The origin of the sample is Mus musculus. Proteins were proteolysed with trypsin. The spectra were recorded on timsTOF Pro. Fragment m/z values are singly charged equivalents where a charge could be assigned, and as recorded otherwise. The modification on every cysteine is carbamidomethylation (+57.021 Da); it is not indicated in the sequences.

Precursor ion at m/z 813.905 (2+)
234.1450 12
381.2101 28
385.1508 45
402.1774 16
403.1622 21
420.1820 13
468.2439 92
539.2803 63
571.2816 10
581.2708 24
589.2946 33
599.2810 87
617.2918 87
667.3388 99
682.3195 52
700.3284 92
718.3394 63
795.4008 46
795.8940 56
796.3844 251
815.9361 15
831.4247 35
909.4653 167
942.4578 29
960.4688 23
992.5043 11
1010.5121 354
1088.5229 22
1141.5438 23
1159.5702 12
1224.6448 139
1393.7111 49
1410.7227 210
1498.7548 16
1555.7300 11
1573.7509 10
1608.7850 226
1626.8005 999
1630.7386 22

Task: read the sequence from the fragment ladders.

The precursor m/z of 813.905 at charge 2+ translates to a neutral mass of 1625.795 Da.

Stepping through the y ions from the C-terminus, beginning from water plus a proton (19.018):
y2 234.1450: +215.1272 = possibly K + S
y3 381.2101: +147.0651 = F
y4 468.2439: +87.0338 = S
y5 539.2803: +71.0364 = A
y6 667.3388: +128.0585 = Q
y7 796.3844: +129.0456 = E
y8 909.4653: +113.0809 = L/I
y9 1010.5121: +101.0468 = T
y 1224.6448: +214.1327 = possibly L/I + T
y 1410.7227: +186.0779 = W
Whole peptide (MH+) minus the last y ion: 216.08 = possibly D + T, or E + S

The b-ion series, read from the N-terminus, with a start of 1.007 (one proton):
b 403.1622: +402.1549 = an unassigned stretch
b 617.2918: +214.1296 = possibly L/I + T
b 718.3394: +101.0476 = T
b 831.4247: +113.0853 = L/I
b 960.4688: +129.0441 = E
b 1088.5229: +128.0541 = Q
b 1159.5702: +71.0473 = A

From these steps alone: {216.08}W{214.1296}TLEQASF{215.1272}. I and L are not distinguished.

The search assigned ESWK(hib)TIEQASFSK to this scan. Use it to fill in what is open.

216.08: ES, 216.075 by calculation
214.1296: K(hib), 214.132 by calculation
215.1272: SK, 215.127 by calculation
The peptide's calculated mass is 1625.794 Da.

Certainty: probable
Peak annotations:
234.1450	y2
381.2101	y3
385.1508	b3-H2O
403.1622	b3
468.2439	y4
539.2803	y5
571.2816	b9-H2O 2+
589.2946	a4
599.2810	b4-H2O
617.2918	b4
667.3388	y6
700.3284	b5-H2O
718.3394	b5
796.3844	y7
831.4247	b6
909.4653	y8
942.4578	b7-H2O
960.4688	b7
992.5043	y9-H2O
1010.5121	y9
1088.5229	b8
1141.5438	b9-H2O
1159.5702	b9
1224.6448	y10
1410.7227	y11
1626.8005	prec